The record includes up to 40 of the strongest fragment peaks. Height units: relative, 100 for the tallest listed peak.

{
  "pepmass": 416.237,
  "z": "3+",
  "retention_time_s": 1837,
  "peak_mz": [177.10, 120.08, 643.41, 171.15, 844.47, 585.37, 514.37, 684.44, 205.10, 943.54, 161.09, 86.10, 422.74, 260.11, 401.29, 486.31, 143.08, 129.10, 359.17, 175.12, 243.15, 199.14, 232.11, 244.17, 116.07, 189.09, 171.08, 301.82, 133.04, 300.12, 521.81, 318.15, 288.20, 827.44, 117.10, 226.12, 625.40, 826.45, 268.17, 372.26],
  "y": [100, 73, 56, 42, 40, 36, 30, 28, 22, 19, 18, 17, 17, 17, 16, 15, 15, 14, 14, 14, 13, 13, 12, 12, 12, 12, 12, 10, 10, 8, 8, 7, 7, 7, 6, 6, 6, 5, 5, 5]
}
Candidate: GFVVC[Carbamidomethyl]VVNKPK
Confidence: confident, 99%
Chemical formula: C57H95N15O14S; Matched intensity: 66%; Cleavages seen: 8 of 10; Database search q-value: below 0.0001; Protein match: UV excision repair protein RAD23 (SMACR_02013, A0A8S8ZUM0); Protein's organism: Sordaria macrospora
Peak labels: 177.10 a2 | 120.08 immonium F | 171.15 internal-VV-28 | 844.47 y7 | 585.37 y5 | 684.44 y6 | 205.10 b2 | 943.54 y8 | 422.74 y7^2 | 260.11 internal-VC[Carbamidomethyl] | 486.31 y4 | 129.10 y1-18 | 359.17 internal-VVC[Carbamidomethyl] | 243.15 internal-NK | 199.14 internal-VV | 232.11 internal-VC[Carbamidomethyl]-28 | 244.17 y2 | 133.04 immonium C(cam) | 521.81 y9^2 | 827.44 y7-17 | 372.26 y3

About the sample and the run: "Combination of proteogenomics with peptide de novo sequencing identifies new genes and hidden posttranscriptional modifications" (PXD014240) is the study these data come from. Taxonomy: Sordaria macrospora. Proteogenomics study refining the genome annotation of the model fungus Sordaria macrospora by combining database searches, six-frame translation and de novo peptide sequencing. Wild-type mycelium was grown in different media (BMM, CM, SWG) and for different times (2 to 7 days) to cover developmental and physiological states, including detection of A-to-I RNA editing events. The sample: strain: R19027 (wild type); genotype: wild type; genome: PRJNA391581; material: mycelium; time: 7 days; medium: BMM liquid medium; method: trypsin digestion, pH 8. Cleaved with trypsin.